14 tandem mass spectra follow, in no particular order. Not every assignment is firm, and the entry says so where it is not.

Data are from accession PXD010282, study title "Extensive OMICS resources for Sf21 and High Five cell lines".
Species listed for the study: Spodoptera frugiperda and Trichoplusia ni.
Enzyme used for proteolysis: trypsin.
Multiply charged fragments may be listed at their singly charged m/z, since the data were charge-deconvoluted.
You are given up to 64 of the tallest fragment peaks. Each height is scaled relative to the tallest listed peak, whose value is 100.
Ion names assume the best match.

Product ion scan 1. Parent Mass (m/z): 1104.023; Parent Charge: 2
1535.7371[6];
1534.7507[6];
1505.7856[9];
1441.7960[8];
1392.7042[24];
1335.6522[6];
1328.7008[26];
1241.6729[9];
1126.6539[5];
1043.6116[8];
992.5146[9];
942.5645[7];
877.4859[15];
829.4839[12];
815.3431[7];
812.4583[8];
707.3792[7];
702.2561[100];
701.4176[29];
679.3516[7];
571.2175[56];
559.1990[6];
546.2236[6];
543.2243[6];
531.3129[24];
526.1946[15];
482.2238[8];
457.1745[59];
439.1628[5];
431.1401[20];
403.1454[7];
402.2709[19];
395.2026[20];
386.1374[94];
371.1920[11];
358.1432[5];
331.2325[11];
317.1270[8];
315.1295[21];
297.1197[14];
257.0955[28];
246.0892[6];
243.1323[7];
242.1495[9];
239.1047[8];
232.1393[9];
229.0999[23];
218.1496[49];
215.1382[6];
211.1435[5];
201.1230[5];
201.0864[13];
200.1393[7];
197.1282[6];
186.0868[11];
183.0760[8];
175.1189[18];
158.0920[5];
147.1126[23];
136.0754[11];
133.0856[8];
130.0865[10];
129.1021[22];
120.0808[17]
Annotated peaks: 702.2561 = b6, 386.1374 = b3, 457.1745 = b4, 571.2175 = b5, 218.1496 = y2, 701.4176 = y7, 257.0955 = b2, 1328.7008 = y13-CH4SO, 531.3129 = y5, 1392.7042 = y13, 229.0999 = a2, 147.1126 = y1, 129.1021 = y1-H2O, 315.1295 = int EAN, 402.2709 = y4, 297.1197 = int EAN-H2O, 201.0864 = int EA, 829.4839 = y8, 371.1920 = int GIEA, 331.2325 = y3, 186.0868 = int AN, 130.0865 = y1-NH3, 1241.6729 = y12-CH4SO, 242.1495 = int LQ, 1505.7856 = y14, 317.1270 = int ANM, 812.4583 = y8-NH3, 1441.7960 = y14-CH4SO, 1043.6116 = y10, 183.0760 = int EA-H2O, 200.1393 = y2-H2O, 815.3431 = b7, 243.1323 = int IE, 942.5645 = y9, 246.0892 = int NM, 197.1282 = int TL-H2O, 215.1382 = int TL, 543.2243 = a5, 201.1230 = y2-NH3, 439.1628 = b4-H2O, 158.0920 = int AN-CO, 358.1432 = a3
What it could be:
1) C(+39.99)IEANMLSDM(+15.99)TLQGIEAIAK: 75%

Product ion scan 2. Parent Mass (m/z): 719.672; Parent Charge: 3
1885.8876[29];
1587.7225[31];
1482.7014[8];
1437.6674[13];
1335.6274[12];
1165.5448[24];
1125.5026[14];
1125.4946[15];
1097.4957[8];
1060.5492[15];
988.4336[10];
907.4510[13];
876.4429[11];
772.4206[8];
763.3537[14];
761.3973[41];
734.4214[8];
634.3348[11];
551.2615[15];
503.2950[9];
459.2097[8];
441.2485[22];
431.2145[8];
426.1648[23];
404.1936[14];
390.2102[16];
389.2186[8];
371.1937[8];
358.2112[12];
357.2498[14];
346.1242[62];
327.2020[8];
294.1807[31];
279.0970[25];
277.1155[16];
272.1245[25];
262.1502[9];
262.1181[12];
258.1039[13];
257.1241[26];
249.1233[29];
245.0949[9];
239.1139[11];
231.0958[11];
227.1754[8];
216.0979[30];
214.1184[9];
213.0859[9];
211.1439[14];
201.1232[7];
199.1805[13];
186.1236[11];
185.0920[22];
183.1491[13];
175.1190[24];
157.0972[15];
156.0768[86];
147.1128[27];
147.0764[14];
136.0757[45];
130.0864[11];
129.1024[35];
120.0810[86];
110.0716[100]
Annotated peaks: 110.0716 = H immonium, 120.0810 = F immonium, 156.0768 = y1, 136.0757 = Y immonium, 761.3973 = y6, 129.1024 = a2, 1587.7225 = y13-NH3, 1885.8876 = y16, 249.1233 = int FT, 257.1241 = y2, 272.1245 = b3, 185.0920 = int PS, 157.0972 = b2, 551.2615 = y4, 211.1439 = int PL, 404.1936 = y3, 183.1491 = int PL-CO, 358.2112 = int PLF, 239.1139 = y2-H2O, 213.0859 = int DP
What it could be:
1) VGDPPSEQGQTYHPLFFTH: 90%
Calculated mass: 2155.9963 Da
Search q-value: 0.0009

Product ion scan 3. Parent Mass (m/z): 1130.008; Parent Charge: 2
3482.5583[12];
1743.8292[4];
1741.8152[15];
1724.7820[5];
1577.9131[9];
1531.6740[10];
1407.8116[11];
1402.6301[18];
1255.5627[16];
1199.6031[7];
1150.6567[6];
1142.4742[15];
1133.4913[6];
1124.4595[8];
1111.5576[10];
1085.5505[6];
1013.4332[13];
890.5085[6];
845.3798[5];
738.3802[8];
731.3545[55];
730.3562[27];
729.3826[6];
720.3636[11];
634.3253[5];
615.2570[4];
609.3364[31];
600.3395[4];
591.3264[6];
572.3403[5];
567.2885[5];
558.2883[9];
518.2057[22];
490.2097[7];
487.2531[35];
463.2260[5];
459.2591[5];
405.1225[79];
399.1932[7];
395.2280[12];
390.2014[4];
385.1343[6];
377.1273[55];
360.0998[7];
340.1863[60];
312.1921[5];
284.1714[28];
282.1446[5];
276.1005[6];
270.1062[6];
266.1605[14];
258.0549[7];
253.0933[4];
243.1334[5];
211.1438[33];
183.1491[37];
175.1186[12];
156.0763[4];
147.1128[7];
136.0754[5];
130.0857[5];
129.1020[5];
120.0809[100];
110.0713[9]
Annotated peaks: 120.0809 = F immonium, 405.1225 = b3, 340.1863 = int PLE, 377.1273 = a3, 183.1491 = int LP-CO, 487.2531 = int PLEF, 211.1438 = int LP, 609.3364 = y5, 284.1714 = y2, 518.2057 = b4, 1402.6301 = y11, 1255.5627 = y10, 1741.8152 = y14, 1142.4742 = y9, 266.1605 = y2-H2O, 1013.4332 = y8, 720.3636 = y6-H2O, 1531.6740 = y12, 110.0713 = H immonium, 738.3802 = y6, 1124.4595 = y9-H2O, 147.1128 = y1, 399.1932 = y3, 258.0549 = b2, 490.2097 = a4, 591.3264 = y5-H2O, 729.3826 = int PLEFLE, 463.2260 = int PIDH, 129.1020 = y1-H2O, 243.1334 = int LE, 1724.7820 = y14-NH3, 130.0857 = y1-NH3, 615.2570 = b5, 600.3395 = int PLEFL, 253.0933 = int DH, 390.2014 = int LEF
What it could be:
1) C(+57.02)N(-17.03)FLPLEFLEC(+57.02)DEPIDHK: 75%

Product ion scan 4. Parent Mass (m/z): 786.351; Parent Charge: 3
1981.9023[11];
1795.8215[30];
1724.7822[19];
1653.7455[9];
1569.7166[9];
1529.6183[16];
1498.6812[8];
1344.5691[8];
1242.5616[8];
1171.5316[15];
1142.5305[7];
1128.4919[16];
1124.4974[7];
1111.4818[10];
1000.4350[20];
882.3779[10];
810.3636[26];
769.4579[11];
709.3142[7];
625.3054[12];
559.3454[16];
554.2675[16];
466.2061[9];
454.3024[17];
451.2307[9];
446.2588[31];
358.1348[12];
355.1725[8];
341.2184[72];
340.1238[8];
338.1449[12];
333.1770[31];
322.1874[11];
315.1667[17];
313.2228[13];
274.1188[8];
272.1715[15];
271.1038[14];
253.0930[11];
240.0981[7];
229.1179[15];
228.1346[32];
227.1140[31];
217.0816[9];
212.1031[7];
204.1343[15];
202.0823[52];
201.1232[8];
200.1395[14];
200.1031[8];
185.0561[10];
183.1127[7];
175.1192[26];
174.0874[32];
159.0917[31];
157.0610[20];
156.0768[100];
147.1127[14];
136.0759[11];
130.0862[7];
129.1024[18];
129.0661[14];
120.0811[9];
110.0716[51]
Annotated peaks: 156.0768 = y1, 202.0823 = b2, 110.0716 = H immonium, 174.0874 = a2, 227.1140 = y2, 159.0917 = W immonium, 1795.8215 = y16, 1724.7822 = y15, 554.2675 = y5, 271.1038 = b3-H2O, 625.3054 = y6, 338.1449 = y3-NH3, 358.1348 = b4-H2O, 1981.9023 = y17, 185.0561 = b2-NH3, 466.2061 = y4-NH3, 1653.7455 = y14, 355.1725 = y3, 200.1031 = int AQ, 274.1188 = int SW
What it could be:
1) NSSSWAADEEREEQLAAQQAH: 99%
Calculated mass: 2356.0316 Da
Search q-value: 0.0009

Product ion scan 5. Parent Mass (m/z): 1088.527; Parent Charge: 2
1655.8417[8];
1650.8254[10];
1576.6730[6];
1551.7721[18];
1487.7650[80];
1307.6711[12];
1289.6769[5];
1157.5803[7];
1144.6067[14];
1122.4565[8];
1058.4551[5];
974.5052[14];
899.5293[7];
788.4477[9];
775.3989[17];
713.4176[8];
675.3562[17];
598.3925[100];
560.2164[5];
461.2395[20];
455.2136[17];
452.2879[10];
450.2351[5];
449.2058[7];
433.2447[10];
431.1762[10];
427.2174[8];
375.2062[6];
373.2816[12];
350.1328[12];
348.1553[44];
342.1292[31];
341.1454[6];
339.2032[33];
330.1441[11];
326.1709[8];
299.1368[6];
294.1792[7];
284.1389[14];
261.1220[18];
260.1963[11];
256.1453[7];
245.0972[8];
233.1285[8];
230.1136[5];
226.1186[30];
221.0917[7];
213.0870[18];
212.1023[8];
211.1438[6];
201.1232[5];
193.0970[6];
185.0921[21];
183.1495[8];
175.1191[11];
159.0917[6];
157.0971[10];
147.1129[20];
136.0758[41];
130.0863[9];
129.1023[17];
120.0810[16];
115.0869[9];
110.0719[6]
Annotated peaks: 598.3925 = y5, 339.2032 = int PQL, 342.1292 = int PDE, 147.1129 = y1, 129.1023 = y1-H2O, 455.2136 = b4, 120.0810 = F immonium, 373.2816 = y3, 260.1963 = y2, 431.1762 = int PWM(+15.99), 452.2879 = int PQLI, 130.0863 = y1-NH3, 1655.8417 = y14-CH4SO, 713.4176 = y6, 326.1709 = b3, 183.1495 = a2, 427.2174 = a4, 899.5293 = y8, 449.2058 = int FSVD, 341.1454 = int DPQ, 1576.6730 = b13, 159.0917 = W immonium, 211.1438 = b2, 560.2164 = int EPWM(+15.99), 1289.6769 = y11
What it could be:
1) IPDEPWM(+15.99)ENFSVDPQLIK selected as M+2: 95%
Calculated mass: 2173.0402 Da
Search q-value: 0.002

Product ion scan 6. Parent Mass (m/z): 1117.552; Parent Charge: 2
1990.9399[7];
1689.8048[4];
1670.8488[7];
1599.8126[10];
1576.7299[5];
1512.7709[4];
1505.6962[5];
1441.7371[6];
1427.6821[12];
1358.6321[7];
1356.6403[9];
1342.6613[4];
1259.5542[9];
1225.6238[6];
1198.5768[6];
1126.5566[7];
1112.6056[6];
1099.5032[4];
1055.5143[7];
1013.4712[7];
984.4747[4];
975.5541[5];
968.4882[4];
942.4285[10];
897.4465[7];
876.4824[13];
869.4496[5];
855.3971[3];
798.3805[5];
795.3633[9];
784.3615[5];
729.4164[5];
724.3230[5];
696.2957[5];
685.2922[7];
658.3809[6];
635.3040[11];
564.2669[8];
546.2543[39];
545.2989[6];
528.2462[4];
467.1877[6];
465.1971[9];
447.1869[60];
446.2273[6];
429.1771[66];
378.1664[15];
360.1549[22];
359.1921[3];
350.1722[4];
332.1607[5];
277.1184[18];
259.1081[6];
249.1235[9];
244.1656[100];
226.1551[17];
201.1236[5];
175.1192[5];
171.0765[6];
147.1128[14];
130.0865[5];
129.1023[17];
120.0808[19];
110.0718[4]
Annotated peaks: 244.1656 = y2, 447.1869 = b4-H2O, 546.2543 = b5-H2O, 360.1549 = b3-H2O, 120.0808 = F immonium, 277.1184 = b2, 129.1023 = y1-H2O, 226.1551 = y2-H2O, 378.1664 = b3, 147.1128 = y1, 876.4824 = y8, 635.3040 = b6, 1599.8126 = y15, 249.1235 = a2, 465.1971 = b4, 1259.5542 = b12, 564.2669 = b5, 1670.8488 = y16, 1990.9399 = b19, 1358.6321 = b13, 446.2273 = y4, 259.1081 = b2-H2O, 1112.6056 = y10, 1441.7371 = y13, 545.2989 = y5, 467.1877 = int VDDH, 658.3809 = y6, 1576.7299 = b15, 729.4164 = y7, 1505.6962 = b14, 130.0865 = y1-NH3, 975.5541 = y9, 110.0718 = H immonium, 1512.7709 = y14, 1342.6613 = y12, 350.1722 = a3, 1689.8048 = b16, 359.1921 = y3
What it could be:
1) (+27.99)-TFTSVASAVDDHVFALVSDPK: 90%
Calculated mass: 2233.0903 Da
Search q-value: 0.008

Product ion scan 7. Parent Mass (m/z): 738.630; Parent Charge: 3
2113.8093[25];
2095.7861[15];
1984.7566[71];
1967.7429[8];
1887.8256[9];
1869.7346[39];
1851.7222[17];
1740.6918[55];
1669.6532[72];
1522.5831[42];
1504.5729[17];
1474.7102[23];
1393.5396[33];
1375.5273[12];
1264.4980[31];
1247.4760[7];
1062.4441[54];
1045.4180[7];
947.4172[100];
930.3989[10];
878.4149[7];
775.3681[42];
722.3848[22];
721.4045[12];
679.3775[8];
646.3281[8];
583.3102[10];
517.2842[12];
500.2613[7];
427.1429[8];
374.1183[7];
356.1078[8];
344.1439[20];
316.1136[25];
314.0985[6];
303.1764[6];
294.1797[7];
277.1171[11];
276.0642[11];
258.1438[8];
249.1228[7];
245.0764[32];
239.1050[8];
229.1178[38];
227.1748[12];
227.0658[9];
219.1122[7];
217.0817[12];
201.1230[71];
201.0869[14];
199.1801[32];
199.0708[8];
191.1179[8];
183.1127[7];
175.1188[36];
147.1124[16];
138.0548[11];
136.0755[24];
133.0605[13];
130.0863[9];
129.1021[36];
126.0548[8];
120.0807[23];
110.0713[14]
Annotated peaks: 947.4172 = y8, 1669.6532 = y14, 1984.7566 = y17, 201.1230 = a2, 1740.6918 = y15, 1062.4441 = y9, 775.3681 = y6, 1522.5831 = y13, 1869.7346 = y16, 229.1178 = b2, 175.1188 = y1, 1393.5396 = y12, 245.0764 = int ED, 1264.4980 = y11, 316.1136 = int DEA, 2113.8093 = y18, 120.0807 = F immonium, 344.1439 = b3, 1851.7222 = y16-H2O, 1504.5729 = y13-H2O, 2095.7861 = y18-H2O, 201.0869 = int EA, 517.2842 = y4, 217.0817 = int ES, 1375.5273 = y12-H2O, 277.1171 = int FE, 227.0658 = int ED-H2O, 199.0708 = int ES-H2O, 646.3281 = y5, 191.1179 = int AF-CO, 356.1078 = int EDE-H2O, 1967.7429 = y17-NH3, 1247.4760 = y11-NH3, 374.1183 = int EDE, 249.1228 = int FE-CO, 219.1122 = int AF, 500.2613 = y4-NH3, 1045.4180 = y9-NH3
What it could be:
1) VEDEAFEESDDGDEEGRER selected as M+1: 99%
Calculated mass: 2211.8676 Da
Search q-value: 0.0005

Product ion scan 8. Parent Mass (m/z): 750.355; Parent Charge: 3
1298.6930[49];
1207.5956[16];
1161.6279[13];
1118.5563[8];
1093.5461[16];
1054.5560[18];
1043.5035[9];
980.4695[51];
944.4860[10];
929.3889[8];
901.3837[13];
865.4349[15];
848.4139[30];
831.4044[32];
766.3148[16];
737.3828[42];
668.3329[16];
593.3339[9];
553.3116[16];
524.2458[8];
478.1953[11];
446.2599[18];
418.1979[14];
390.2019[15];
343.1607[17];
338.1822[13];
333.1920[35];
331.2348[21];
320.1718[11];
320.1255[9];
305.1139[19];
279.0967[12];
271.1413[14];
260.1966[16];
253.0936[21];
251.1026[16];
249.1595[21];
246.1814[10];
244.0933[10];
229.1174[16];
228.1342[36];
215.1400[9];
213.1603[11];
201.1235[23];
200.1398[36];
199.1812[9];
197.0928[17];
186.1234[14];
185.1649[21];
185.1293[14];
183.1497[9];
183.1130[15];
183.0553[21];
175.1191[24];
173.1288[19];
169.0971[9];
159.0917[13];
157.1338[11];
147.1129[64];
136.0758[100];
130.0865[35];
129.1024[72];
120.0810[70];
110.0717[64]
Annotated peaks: 136.0758 = Y immonium, 129.1024 = y1-H2O, 120.0810 = b3-H2O^2, 147.1129 = y1, 980.4695 = y9, 737.3828 = y7, 228.1342 = int QV, 200.1398 = int QV-CO, 130.0865 = y1-NH3, 831.4044 = b8-H3PO4, 848.4139 = y8-NH3, 201.1235 = int LD-CO, 331.2348 = y3, 446.2599 = y4, 343.1607 = int QVD, 251.1026 = int DY-CO, 553.3116 = b6-H3PO4, 1093.5461 = y10, 766.3148 = b7, 1207.5956 = y11, 229.1174 = int LD, 668.3329 = b7-H3PO4, 260.1966 = y2, 865.4349 = y8, 185.1293 = int AL, 186.1234 = int GK, 279.0967 = int DY, 157.1338 = int AL-CO, 944.4860 = b9-H3PO4, 244.0933 = int DQ, 320.1255 = int GFD, 593.3339 = y5
What it could be:
1) AGKS(+79.97)QVDYLNLDQSGFDALK: 95%
Calculated mass: 2248.0413 Da
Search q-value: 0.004

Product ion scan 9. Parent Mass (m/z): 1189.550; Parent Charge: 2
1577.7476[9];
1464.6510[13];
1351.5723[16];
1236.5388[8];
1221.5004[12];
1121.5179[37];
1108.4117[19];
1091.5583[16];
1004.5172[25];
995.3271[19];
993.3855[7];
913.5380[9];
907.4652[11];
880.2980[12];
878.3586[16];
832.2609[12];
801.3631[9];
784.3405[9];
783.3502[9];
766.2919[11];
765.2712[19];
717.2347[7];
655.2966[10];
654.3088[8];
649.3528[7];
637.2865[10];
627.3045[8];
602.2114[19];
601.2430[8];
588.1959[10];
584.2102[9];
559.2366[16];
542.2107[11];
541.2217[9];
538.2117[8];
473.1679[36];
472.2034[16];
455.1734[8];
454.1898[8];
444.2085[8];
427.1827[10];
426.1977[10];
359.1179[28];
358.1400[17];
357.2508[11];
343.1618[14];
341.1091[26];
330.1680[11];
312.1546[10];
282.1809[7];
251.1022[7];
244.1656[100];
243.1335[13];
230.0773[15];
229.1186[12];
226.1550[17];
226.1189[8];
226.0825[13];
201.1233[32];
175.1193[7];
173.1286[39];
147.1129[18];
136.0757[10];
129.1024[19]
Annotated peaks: 244.1656 = y2, 173.1286 = a2, 1121.5179 = y9, 473.1679 = int DPME, 201.1233 = b2, 359.1179 = int END, 341.1091 = int END-H2O, 129.1024 = y1-H2O, 765.2712 = int PMEDEY, 602.2114 = int PMEDE, 147.1129 = y1, 226.1550 = y2-H2O, 472.2034 = int ENDL, 1351.5723 = y11, 559.2366 = b5, 230.0773 = int ND, 343.1618 = int VEN, 1464.6510 = y12, 243.1335 = int LE, 229.1186 = int VE, 330.1680 = b3, 357.2508 = y3, 542.2107 = b5-NH3, 655.2966 = b6-NH3, 426.1977 = b4-H2O, 136.0757 = Y immonium, 427.1827 = b4-NH3, 312.1546 = b3-H2O, 801.3631 = b7, 784.3405 = b7-NH3, 783.3502 = b7-H2O, 541.2217 = b5-H2O, 1577.7476 = y13, 654.3088 = b6-H2O, 1236.5388 = y10, 444.2085 = b4, 649.3528 = y5
What it could be:
1) TVENDLEIIDDPMEDEYIPK: 99%
Calculated mass: 2377.0883 Da
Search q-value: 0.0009

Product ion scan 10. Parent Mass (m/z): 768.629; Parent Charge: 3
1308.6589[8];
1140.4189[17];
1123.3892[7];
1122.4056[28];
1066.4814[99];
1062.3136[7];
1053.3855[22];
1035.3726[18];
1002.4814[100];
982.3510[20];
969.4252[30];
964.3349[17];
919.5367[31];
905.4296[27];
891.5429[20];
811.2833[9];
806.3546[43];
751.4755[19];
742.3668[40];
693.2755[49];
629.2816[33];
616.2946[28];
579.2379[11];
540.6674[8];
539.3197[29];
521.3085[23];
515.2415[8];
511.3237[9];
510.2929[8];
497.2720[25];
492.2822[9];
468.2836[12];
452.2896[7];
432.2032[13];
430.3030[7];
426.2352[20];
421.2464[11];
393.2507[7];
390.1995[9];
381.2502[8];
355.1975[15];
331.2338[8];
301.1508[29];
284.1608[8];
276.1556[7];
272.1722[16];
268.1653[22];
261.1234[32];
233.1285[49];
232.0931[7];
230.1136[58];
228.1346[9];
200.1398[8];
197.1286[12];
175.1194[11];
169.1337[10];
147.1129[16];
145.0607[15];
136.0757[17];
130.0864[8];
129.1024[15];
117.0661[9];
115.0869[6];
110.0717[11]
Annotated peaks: 1002.4814 = y8-CH4SO, 1066.4814 = y8, 693.2755 = y5, 742.3668 = y6-CH4SO, 629.2816 = y5-CH4SO, 969.4252 = y7, 905.4296 = y7-CH4SO, 1053.3855 = b11-H3PO4, 982.3510 = b10-H3PO4, 136.0757 = Y immonium, 1140.4189 = b12-H3PO4, 272.1722 = y2, 145.0607 = b2, 432.2032 = y3, 110.0717 = H immonium, 175.1194 = y1, 579.2379 = y4, 811.2833 = b8-H3PO4, 117.0661 = a2, 515.2415 = y4-CH4SO, 540.6674 = b10^2, 1062.3136 = b10-H2O, 232.0931 = b3
What it could be:
1) SGSES(+79.97)DHEGNASPYLNM(+15.99)C(+57.02)PR: 80%
2) SGS(+79.97)ESDHEGNASPYLNM(+15.99)C(+57.02)PR: 10%

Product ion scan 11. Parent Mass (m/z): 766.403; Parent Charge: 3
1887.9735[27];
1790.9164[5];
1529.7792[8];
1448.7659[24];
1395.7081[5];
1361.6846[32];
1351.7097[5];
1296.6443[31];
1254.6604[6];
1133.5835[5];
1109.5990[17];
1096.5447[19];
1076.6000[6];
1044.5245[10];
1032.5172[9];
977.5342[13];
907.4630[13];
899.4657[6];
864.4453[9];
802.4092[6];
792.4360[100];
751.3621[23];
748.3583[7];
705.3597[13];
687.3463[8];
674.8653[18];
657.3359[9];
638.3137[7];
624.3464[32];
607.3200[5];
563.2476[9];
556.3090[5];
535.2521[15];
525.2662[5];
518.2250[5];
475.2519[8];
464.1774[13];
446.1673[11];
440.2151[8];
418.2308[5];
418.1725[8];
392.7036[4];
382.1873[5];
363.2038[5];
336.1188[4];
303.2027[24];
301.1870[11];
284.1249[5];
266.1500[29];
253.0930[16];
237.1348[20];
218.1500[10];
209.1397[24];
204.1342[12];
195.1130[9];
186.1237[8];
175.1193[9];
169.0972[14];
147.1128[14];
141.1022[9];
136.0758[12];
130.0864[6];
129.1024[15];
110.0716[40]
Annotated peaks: 792.4360 = y8, 110.0716 = H immonium, 624.3464 = y6, 266.1500 = int APP, 1887.9735 = y19, 1448.7659 = y14, 907.4630 = y9, 1044.5245 = y10, 657.3359 = int PPPLHD, 175.1193 = y1, 440.2151 = int PPASS, 1254.6604 = y12, 1351.7097 = y13, 1790.9164 = y18, 607.3200 = y6-NH3, 284.1249 = int DPA, 363.2038 = int PPAP
What it could be:
1) AAPPAPPASSPPPLHDPAPPAPSR selected as M+2: 90%
Calculated mass: 2294.1808 Da
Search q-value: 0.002

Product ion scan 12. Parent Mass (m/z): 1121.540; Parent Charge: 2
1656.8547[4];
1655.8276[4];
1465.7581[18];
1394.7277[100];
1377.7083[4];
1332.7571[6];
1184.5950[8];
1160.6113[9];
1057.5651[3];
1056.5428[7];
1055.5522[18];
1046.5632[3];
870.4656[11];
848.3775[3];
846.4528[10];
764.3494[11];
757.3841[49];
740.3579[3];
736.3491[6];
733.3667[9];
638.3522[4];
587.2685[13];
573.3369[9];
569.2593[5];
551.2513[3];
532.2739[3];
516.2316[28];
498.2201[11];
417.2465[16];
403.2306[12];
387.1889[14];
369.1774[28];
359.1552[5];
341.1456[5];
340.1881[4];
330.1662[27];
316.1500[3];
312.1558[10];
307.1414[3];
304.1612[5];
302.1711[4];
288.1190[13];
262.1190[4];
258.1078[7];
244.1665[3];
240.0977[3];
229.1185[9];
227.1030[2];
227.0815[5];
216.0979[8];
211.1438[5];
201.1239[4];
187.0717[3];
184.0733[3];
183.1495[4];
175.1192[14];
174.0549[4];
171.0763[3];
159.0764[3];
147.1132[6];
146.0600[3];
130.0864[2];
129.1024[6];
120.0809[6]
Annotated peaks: 403.2306 = y4, 846.4528 = y8, 1160.6113 = y11, 733.3667 = y7, 573.3369 = y6, 216.0979 = b2, 120.0809 = F immonium, 129.1024 = y1-H2O, 147.1132 = y1, 1046.5632 = y10, 130.0864 = y1-NH3
What it could be:
1) TNSTSFEDTVNSILC(+57.02)GLGAQK: 90%
Calculated mass: 2241.0583 Da
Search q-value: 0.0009

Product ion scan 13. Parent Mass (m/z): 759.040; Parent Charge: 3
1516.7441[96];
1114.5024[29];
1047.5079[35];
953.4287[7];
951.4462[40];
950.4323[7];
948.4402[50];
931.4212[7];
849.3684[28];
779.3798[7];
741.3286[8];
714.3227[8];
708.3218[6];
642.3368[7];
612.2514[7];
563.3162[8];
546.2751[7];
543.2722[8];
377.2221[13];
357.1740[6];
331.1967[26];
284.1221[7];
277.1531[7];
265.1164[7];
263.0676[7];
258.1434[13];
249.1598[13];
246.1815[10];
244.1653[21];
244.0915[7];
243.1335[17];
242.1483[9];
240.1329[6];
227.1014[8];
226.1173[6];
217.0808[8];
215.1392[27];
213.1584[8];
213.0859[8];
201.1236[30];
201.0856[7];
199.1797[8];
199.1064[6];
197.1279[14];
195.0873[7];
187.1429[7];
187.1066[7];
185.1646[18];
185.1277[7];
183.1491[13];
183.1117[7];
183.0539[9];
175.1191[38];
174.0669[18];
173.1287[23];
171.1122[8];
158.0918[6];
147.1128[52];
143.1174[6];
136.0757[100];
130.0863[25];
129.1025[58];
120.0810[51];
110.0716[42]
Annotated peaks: 136.0757 = Y immonium, 129.1025 = y1-H2O, 147.1128 = y1, 948.4402 = b9, 951.4462 = y9, 1047.5079 = b10, 1114.5024 = y10, 849.3684 = b8, 130.0863 = y1-NH3, 377.2221 = y3, 246.1815 = y2, 563.3162 = y5, 931.4212 = b9-NH3, 158.0918 = a2
What it could be:
1) ANGYKEDAVVIYGDTDSVMVK selected as M+1: 90%
Calculated mass: 2273.0886 Da
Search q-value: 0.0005

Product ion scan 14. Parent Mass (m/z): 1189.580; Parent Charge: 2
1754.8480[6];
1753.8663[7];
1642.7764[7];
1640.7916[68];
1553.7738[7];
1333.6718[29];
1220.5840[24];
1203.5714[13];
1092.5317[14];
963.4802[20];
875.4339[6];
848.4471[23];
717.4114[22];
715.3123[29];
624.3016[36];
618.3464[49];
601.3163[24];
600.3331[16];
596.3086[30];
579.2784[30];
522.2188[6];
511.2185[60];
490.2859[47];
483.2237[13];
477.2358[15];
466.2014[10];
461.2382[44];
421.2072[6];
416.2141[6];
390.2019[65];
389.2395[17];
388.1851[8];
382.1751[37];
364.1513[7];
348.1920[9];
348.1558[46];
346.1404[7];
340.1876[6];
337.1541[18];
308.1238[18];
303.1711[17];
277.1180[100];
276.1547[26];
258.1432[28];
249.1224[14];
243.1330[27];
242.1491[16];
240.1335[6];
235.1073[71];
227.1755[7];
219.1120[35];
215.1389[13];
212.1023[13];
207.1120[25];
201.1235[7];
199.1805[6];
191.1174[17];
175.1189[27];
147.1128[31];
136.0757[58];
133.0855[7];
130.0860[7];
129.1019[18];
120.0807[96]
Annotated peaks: 277.1180 = int FE, 120.0807 = F immonium, 235.1073 = b2, 1640.7916 = y14, 390.2019 = int FEL, 511.2185 = b4, 136.0757 = Y immonium, 618.3464 = y5, 490.2859 = y4, 348.1558 = int AFE, 461.2382 = int AFEL, 382.1751 = b3, 624.3016 = b5, 219.1120 = int AF, 147.1128 = y1, 596.3086 = a5, 1333.6718 = y11, 258.1432 = y2-H2O, 243.1330 = int EL, 276.1547 = y2, 207.1120 = a2, 1220.5840 = y10, 601.3163 = y5-NH3, 848.4471 = y7, 717.4114 = y6, 963.4802 = y8, 129.1019 = y1-H2O, 308.1238 = int SGY, 191.1174 = int AF-CO, 389.2395 = y3, 600.3331 = y5-H2O, 242.1491 = int LQ, 249.1224 = int FE-CO, 1092.5317 = y9, 215.1389 = int TL, 483.2237 = a4, 227.1755 = int LI, 130.0860 = y1-NH3, 346.1404 = int DMV, 201.1235 = int IS, 1753.8663 = y15, 421.2072 = int ISGY, 199.1805 = int LI-CO
What it could be:
1) YAFELISGYLQEDMVQTLEK selected as M+1: 90%
Calculated mass: 2376.1559 Da
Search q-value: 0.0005